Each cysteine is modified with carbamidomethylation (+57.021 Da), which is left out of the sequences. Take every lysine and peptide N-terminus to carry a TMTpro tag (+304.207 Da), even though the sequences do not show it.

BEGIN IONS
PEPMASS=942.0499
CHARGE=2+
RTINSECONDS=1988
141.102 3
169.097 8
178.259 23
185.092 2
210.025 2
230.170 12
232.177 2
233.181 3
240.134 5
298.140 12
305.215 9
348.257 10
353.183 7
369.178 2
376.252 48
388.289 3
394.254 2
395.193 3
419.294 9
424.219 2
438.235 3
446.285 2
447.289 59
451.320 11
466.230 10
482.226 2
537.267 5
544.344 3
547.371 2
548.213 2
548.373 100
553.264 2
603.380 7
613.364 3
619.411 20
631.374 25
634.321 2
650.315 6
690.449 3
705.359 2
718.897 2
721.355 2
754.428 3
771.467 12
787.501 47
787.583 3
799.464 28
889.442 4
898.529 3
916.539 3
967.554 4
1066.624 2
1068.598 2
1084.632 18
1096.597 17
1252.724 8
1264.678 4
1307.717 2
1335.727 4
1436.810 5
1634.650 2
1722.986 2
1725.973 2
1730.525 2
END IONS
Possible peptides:
1) AAPSPAPAEPAAPK [99%]
Modified residues: only the fixed ones
Calculated monoisotopic mass: 1882.0809 Da
Precursor mass error: +2.3 ppm
Intensity explained: 85%
Backbone bonds with an ion: 11 of 13
Protein match: BAG family molecular chaperone regulator 3 (Bag3, Q9JLV1)
Location: 401-414
Organism: Mus musculus
Neutral mass: 1882.085 Da
Fragment annotation: 451.320 y1; 548.373 y2; 619.411 y3; 690.449 y4; 787.501 y5; 916.539 y6; 1084.632 y8; 1252.724 y10; 1436.810 y12; 754.428 y13++; 376.252 b1; 447.289 b2; 544.344 b3; 631.374 b4; 799.464 b6; 967.554 b8; 1096.597 b9; 1264.678 b11; 1335.727 b12; 898.529 y6-H2O; 1066.624 y8-H2O; 613.364 b4-H2O; 348.257 a1; 419.294 a2; 603.380 a4; 771.467 a6; 1068.598 a9; 141.102 int AP-CO; 169.097 int AP; 185.092 int PS; 240.134 int APA; 298.140 int PAE; 353.183 int APSP; 369.178 int APAE; 395.193 int PAEP; 466.230 int PAPAE; 537.267 int PAEPAA; 305.215 intact tag

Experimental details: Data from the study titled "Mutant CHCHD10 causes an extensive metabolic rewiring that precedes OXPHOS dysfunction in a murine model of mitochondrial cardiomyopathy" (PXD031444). The sample analysed here came from Mus musculus. The sample: material: heart. The digest was prepared with trypsin. Instrument: Orbitrap Fusion Lumos (fragmentation by HCD).